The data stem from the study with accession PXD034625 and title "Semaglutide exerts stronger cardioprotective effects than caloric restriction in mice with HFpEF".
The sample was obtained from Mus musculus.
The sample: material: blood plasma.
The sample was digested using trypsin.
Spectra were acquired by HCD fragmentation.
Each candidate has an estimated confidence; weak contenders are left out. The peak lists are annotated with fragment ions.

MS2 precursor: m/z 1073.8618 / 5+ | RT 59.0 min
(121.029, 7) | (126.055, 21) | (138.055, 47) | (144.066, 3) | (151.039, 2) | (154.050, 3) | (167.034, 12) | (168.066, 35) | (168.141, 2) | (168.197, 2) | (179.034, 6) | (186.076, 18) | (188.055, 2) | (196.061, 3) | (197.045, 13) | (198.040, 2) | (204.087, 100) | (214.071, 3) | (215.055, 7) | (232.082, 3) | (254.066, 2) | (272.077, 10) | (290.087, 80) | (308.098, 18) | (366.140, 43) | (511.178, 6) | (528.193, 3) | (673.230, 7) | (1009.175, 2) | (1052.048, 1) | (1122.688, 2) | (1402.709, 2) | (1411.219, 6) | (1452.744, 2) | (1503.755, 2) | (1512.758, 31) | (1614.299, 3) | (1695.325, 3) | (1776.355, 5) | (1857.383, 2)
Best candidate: no confident match
Precursor neutral mass: 5364.273 Da